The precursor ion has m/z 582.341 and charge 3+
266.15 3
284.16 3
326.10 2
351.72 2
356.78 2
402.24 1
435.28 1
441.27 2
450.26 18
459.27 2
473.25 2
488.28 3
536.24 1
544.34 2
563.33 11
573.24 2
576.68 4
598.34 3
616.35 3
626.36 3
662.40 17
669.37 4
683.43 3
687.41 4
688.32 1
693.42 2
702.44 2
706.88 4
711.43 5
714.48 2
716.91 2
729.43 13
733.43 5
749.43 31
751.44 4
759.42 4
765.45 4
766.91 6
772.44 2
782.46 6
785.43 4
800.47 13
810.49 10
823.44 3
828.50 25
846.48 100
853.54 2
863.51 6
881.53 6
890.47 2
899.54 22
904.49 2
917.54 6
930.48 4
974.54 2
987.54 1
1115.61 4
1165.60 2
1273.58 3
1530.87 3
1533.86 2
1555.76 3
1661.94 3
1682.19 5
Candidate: VLKWTTVAPSVLFQR
Reliability: 0.90
PTMs: none; Chemical formula: C83H133N21O20; Calculated mass: 1744.0036 Da; Bond coverage: 6 of 14; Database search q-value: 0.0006; Precursor neutral mass: 1744.001 Da; Residues the ladder does not order: V1-T6, L12-R15
Peak assignments:
266.15 internal PSV-H2O
284.16 internal PSV
441.27 b8-H2O++
450.26 y8-H2O++
459.27 y8++
563.33 y4
576.68 prec-NH3+++
662.40 y5
711.43 b6-H2O
729.43 b6
749.43 y6
810.49 b7-H2O
828.50 b7
846.48 y7
881.53 b8-H2O
899.54 b8
917.54 y8

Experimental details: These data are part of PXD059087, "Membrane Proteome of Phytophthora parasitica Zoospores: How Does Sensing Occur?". Sample origin: Phytophthora nicotianae. Experimental condition: material: zoospore flagella membrane fraction; time: zoospore stage; medium: V8 liquid medium, then 2% water agar for 7 days, zoospores released in water; extract: membrane-enriched (Mem-PER), SDS-PAGE gel band in-gel tryptic digest. Peptides were produced with trypsin as the protease. Measurements were performed with timsTOF Pro as the instrument.